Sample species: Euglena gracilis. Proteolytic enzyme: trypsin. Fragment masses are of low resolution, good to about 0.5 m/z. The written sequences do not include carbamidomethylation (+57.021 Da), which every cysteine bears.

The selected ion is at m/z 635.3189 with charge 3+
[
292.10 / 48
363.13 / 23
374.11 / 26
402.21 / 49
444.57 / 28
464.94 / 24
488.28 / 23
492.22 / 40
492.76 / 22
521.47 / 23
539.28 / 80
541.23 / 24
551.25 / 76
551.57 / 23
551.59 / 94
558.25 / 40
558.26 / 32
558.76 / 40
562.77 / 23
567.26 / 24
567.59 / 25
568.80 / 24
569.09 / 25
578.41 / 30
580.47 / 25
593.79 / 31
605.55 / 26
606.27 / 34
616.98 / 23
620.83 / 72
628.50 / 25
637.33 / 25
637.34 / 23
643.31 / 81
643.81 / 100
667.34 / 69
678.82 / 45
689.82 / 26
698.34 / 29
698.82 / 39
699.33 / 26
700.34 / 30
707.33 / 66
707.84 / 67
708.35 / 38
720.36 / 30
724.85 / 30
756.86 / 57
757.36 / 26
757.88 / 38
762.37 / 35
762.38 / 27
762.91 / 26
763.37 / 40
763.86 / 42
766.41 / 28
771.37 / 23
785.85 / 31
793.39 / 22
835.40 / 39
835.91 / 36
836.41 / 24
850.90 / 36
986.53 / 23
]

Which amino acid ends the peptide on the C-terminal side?
The residue is arginine (R).

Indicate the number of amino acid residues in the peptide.
Peptide length = 16 residues.

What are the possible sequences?
#1 AYQQQGIEGYVQHVQR (99%)

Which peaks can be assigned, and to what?
y3 = 402.21; y4 = 539.28; y5 = 667.34; y6 = 766.41; y8 = 986.53; y9^2 = 558.25; y11^2 = 643.81; y12^2 = 707.84; y14^2 = 835.40; b3 = 363.13; b9^2 = 488.28; y13^2 or b7-H2O = 771.37